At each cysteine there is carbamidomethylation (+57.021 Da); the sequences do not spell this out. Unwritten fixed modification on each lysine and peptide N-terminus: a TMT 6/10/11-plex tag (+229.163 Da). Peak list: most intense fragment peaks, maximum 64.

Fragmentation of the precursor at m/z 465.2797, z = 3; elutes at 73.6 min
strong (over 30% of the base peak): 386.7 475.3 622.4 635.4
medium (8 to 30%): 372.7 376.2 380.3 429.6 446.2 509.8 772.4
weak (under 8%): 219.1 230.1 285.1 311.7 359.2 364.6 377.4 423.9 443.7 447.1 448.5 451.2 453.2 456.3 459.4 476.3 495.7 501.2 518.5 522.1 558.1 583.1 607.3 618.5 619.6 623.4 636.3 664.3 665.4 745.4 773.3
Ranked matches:
1) EYLHFVK (0.99)
Mods: only the fixed ones
Chemical formula: C62[13C]8H106N12[15N]2O15
Intensity explained: 79%
Cleavages seen: 5 of 6
Source protein: Enhancer of filamentation 1 (NEDD9, Q14511)
Species: Homo sapiens
Measured neutral mass: 1392.817 Da
Order not shown by the fragments: Y2-L3
Fragment matches: 376.2 = y(1) | 475.3 = y(2) | 622.4 = y(3) | 380.3 = y(4)²⁺ | 518.5 = y(6)²⁺ | 635.4 = b(3) | 772.4 = b(4) | 386.7 = b(4)²⁺ | 509.8 = b(6)²⁺ | 459.4 = precursor-H2O³⁺ | 377.4 = y(1) iso1 | 476.3 = y(2) iso1 | 623.4 = y(3) iso1 | 636.3 = b(3) iso1 | 773.3 = b(4) iso1

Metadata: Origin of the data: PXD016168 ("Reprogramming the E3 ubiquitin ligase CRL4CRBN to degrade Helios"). The sample originates from Homo sapiens. Sample conditions: run type: fraction series; strain: Jurkat; material: cells; health: T-cell acute lymphoblastic leukemia cell line; time: 4 hours; tmt channels: vehicle (DMSO) x3, ALV1 1 µM, ALV2 1 µM; fraction: 4. Digestion of the proteins employed trypsin. Instrument and fragmentation method: Orbitrap Fusion Lumos, CID. Fragment masses are of low resolution, good to about 0.5 m/z.